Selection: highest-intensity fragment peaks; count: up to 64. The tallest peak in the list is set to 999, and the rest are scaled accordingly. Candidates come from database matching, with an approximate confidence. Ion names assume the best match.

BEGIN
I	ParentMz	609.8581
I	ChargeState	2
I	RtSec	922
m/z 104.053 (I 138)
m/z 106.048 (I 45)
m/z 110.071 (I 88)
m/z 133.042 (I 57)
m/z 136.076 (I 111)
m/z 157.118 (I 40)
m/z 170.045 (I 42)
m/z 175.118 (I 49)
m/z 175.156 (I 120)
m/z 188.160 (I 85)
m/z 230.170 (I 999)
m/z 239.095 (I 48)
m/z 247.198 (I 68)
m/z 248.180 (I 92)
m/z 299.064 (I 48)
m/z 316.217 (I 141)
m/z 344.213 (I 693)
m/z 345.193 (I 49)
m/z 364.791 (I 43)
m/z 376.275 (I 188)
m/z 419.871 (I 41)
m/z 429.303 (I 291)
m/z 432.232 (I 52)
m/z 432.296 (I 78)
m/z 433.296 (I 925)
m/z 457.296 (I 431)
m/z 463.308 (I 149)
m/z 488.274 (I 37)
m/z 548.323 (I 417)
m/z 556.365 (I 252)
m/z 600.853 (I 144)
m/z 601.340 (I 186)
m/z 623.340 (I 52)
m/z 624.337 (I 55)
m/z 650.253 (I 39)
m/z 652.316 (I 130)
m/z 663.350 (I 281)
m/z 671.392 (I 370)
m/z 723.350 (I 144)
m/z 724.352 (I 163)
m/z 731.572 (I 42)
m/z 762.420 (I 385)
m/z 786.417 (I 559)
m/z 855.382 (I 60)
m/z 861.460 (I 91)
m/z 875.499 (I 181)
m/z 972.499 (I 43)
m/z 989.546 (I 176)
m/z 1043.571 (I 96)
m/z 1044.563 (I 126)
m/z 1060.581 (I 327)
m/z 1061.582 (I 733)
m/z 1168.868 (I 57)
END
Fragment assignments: y1 = 376.275, y2 = 433.296, y3 = 548.323, y4 = 663.350, y5 = 762.420, y6 = 875.499, b1 = 344.213, b2 = 457.296, b3 = 556.365, b4 = 671.392, b5 = 786.417, a1 = 316.217, a2 = 429.303, parent-H2O^2 = 600.853, parent-NH3^2 = 601.340, intact tag = 230.170
Best candidate: [TMT6plex]-NIVDDGK[TMT6plex] - 0.99
Molecular formula: C47[13C]8H93N11[15N]2O17; Mass error: -0.4 ppm; Backbone bonds with an ion: 6 of 6; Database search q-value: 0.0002; Protein match: tRNA (adenine(58)-N(1))-methyltransferase non-catalytic subunit TRM6 (TRMT6, A0A8V0Z2L3); Protein positions: 87-93; Organism: Gallus gallus; Observed mass: 1217.702 Da

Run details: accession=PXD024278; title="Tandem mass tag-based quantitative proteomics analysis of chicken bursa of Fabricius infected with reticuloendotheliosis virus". Sample from Gallus gallus. Bursa ground in liquid nitrogen, TCA/acetone precipitation, SDS lysis, trypsin digestion, TMT labelling and pooling, high-pH reversed-phase fractionation into 6 fractions; nanoLC (EASY-nLC 1000) Q Exactive Plus DDA. Experimental condition: strain: specific-pathogen-free chicken; material: bursa of Fabricius; fraction: 5. Cleaved with trypsin. How were the spectra acquired? On Q Exactive Plus, using HCD.